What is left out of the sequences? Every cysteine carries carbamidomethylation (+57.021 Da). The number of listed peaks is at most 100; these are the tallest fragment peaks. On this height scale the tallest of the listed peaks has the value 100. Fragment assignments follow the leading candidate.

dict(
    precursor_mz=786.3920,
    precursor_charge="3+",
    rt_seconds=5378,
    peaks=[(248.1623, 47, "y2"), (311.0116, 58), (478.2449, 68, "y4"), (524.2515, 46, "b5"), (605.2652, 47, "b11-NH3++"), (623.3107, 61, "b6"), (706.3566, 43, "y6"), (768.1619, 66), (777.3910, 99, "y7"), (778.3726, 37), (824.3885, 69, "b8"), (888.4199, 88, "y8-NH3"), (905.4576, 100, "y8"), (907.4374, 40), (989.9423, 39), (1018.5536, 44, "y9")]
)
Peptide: IGSHEVSNWESLIQAVETETK - 90%
Modified residues: none | Monoisotopic mass: 2356.1547 Da | Mass error: -0.2 ppm | Explained intensity: 75% | Backbone bonds with an ion: 9 of 20 | Neutral mass: 2356.154 Da | Residues the ladder does not order: I1-E5, S7-N8, W9-L12, V16-E17, T18-E19, T20-K21

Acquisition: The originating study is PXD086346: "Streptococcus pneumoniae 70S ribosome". Sample source (organism): Streptococcus pneumoniae TIGR4. Sample details: strain: TIGR4; material: purified 70S ribosome; extract: in-gel trypsin digest, three gel slices. Protease for the digest: trypsin. What were the spectra measured on? Q Exactive HF.